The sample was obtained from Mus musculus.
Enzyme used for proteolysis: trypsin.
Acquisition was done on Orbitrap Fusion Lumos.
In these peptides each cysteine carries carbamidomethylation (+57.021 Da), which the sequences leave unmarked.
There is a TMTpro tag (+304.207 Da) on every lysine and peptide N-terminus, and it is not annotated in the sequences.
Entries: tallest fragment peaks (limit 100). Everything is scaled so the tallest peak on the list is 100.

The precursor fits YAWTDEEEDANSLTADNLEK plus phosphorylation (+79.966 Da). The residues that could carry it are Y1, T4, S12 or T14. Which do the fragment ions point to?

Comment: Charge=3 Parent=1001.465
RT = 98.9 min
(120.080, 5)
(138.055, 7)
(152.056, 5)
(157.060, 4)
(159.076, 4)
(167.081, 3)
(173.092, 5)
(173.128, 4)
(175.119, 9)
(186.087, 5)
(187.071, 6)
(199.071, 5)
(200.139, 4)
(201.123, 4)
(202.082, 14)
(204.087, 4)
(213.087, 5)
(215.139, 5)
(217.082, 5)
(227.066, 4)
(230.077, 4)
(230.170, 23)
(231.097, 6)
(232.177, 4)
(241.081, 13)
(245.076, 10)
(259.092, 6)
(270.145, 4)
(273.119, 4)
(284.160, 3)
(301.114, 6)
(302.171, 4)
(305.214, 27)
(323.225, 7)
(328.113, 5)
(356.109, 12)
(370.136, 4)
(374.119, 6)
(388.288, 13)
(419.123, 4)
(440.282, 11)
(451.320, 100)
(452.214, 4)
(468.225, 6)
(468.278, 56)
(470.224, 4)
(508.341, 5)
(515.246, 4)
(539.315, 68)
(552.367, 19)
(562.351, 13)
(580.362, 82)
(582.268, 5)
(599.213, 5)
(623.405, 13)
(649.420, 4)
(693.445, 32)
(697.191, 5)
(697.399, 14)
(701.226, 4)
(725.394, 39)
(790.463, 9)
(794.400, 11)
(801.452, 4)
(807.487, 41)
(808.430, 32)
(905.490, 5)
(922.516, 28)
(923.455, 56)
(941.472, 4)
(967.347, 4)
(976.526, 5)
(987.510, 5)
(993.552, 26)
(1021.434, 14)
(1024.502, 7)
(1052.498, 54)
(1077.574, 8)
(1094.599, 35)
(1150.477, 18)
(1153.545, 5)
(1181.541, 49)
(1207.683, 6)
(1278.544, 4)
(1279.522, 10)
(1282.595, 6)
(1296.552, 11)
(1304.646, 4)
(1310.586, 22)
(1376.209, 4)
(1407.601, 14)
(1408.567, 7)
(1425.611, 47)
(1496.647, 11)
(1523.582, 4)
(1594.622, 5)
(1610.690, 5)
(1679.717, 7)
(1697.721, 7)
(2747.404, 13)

The ion evidence from b1 at 468.278, b2 at 539.315 and b3 at 725.394 matches a modified T4 and not a modification on Y1. There is a fit between b5 at 1021.434, b6 at 1150.477 and b7 at 1279.522 and T4, and none between b5 at 1021.434, b6 at 1150.477 and b7 at 1279.522 and S12. Supporting ion data: b5 at 1021.434, y7 at 1094.599 and b6 at 1150.477. Fit: T4, not T14. T4 bears the modification, and the peptide is YAWT(+79.97)DEEEDANSLTADNLEK.

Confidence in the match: 0.99
Assigned peaks: y1 451.320 | y2 580.362 | b2 539.315 | b5-98 923.455 | b1 468.278 | b6-98 1052.498 | b7-98 1181.541 | b9-98 1425.611 | y4 807.487 | b3 725.394 | y7 1094.599 | y3 693.445 | b4-98 808.430 | y5 922.516 | cleaved tag 305.214 | y6 993.552 | b8-98 1310.586 | b6 1150.477 | a3 697.399 | b5 1021.434 | internal NS 202.082 | y2-18 562.351 | internal EE-18 241.081 | internal DEE-18 356.109 | b10-98 1496.647 | a1 440.282 | internal DE 245.076 | b7 1279.522 | y4-17 790.463 | y7-17 1077.574 | b8 1408.567 | b12-98 1697.721 | internal EE 259.092 | internal DEE 374.119 | y8 1207.683 | internal DAN 301.114 | internal DA 187.071 | internal EE-28 231.097 | y6-17 976.526 | internal TA 173.092 | internal AN 186.087 | b11-98 1610.690 | internal DE-28 217.082 | b10 1594.622 | internal LT 215.139 | y5-17 905.490 | b9 1523.582 | internal ANS 273.119 | internal SL-28 173.128 | internal DE-18 227.066 | internal SLT 302.171 | internal SL 201.123 | internal DN 230.077 | internal DA-28 159.076 | internal SLT-18 284.160